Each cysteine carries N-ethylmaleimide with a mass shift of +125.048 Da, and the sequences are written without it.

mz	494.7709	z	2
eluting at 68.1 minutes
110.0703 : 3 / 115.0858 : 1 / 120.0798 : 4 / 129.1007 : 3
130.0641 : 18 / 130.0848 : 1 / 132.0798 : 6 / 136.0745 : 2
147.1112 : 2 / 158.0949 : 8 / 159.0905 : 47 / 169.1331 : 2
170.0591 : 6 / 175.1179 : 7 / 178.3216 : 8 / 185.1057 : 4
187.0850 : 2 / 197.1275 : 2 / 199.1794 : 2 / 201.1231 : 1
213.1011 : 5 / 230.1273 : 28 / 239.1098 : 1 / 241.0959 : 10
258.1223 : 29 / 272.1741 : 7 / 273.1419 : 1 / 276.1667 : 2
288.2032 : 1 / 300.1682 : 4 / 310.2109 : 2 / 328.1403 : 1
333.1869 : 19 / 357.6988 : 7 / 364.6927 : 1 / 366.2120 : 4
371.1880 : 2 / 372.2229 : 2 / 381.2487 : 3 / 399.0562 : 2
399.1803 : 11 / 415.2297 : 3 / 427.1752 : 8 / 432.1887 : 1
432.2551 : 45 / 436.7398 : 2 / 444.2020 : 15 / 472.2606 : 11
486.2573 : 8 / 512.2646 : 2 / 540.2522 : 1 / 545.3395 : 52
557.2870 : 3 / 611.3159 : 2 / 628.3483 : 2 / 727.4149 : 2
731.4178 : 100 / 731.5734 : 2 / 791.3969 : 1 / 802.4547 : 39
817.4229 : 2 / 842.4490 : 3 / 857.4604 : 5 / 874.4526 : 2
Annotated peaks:
159.0905,Imm-W
175.1179,y1
230.1273,a2
258.1223,b2
272.1741,int. WI-CO
276.1667,y2
300.1682,int. WI
333.1869,y3
357.6988,y6-NH3^2
366.2120,y6^2
415.2297,y4-NH3
432.2551,y4
444.2020,b3
486.2573,precursor-NH3^2
545.3395,y5
557.2870,b4
731.4178,y6
802.4547,y7
Best hit: WAWIVGTR, probability 99%
PTMs: none | Formula: C48H69N13O10 | Theoretical neutral mass: 987.5290 Da | Mass error: -1.8 ppm | Cleavages seen: 7 of 7 | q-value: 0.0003 | Measured neutral mass: 987.527 Da

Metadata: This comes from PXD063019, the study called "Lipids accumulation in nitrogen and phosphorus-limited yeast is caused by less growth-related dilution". The study covers Yarrowia lipolytica and Rhodotorula toruloides. Sample details: strain: IFO0880; material: cells; method: label-free data-dependent acquisition, Orbitrap Fusion Lumos. The proteins underwent trypsin digestion. Frag. method: HCD.